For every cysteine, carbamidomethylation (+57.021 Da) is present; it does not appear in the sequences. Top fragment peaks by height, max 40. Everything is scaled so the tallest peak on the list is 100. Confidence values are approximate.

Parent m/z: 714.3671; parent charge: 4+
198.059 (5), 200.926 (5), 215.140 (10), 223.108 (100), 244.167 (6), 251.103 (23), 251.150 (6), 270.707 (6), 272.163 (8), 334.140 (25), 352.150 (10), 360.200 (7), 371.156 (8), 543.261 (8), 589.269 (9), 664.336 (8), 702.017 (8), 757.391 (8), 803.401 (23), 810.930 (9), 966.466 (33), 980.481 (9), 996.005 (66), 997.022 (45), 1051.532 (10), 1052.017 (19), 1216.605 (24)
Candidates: {"SYTITGLQPGTDYKIHLYTLNDNAR": "strong"}
Formula: C127H196N34O41; Calculated mass: 2853.4297 Da; Precursor error: +3.3 ppm; Matched intensity: 74%; Bonds covered: 9 of 24; Observed mass: 2853.439 Da; Residues the ladder does not order: S1-Y2, I4-Q8, P9-D12, Y13-I15, H16-L17, T19-L20, N21-D22, N23-R25
Fragment matches: 360.200 y3, 589.269 y5, 803.401 y7, 966.466 y8, 1216.605 y10, 810.930 y13 2+, 996.005 y17 2+, 664.336 y17 3+, 251.103 b2, 352.150 b3, 334.140 b3-H2O, 223.108 a2, 215.140 internal TI, 251.150 internal IH, 272.163 internal ITG, 371.156 internal PGTD

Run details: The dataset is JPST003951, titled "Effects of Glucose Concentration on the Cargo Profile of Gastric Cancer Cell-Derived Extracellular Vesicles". The sample is from Mus musculus. Recorded for this sample: strain: GAN-KP gastric cancer cells; material: extracellular vesicles from conditioned medium. The peptides result from digestion with trypsin. The instrument was Q Exactive.